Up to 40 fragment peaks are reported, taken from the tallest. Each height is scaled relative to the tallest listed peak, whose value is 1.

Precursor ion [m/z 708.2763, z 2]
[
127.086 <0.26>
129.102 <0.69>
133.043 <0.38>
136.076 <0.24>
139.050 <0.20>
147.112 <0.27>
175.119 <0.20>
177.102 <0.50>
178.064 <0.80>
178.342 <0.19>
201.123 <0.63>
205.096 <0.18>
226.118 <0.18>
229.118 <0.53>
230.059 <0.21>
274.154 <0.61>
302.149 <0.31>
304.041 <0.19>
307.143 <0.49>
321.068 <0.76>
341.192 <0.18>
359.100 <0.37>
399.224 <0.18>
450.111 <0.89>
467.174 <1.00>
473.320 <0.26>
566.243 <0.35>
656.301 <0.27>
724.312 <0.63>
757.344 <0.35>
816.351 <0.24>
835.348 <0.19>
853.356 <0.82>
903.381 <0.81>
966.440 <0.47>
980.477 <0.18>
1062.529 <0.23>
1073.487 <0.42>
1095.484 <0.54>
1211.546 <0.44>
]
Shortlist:
1. C[+57.0215]C[+57.0215]EIESAVC[+57.0215]C[+57.0215]K 99%
Mods: carbamidomethylation on C1, carbamidomethylation on C2, carbamidomethylation on C9 and carbamidomethylation on C10
Formula: C53H90N16O21S4
Theoretical neutral mass: 1414.5349 Da
Cleavages seen: 8 of 10
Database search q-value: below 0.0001
Fragment assignments: 129.102 [y1-H2O]; 133.043 [a1]; 147.112 [y1]; 307.143 [y2]; 321.068 [b2]; 450.111 [b3]; 467.174 [y3]; 566.243 [y4]; 724.312 [y6]; 835.348 [y7-H2O]; 853.356 [y7]; 966.440 [y8]; 1095.484 [y9]

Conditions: Organism of origin: Arabidopsis thaliana. Sample details: material: whole seedlings; time: 11 days old. Peptides were generated by digestion with trypsin. Run on Orbitrap Fusion Lumos, fragmented with HCD.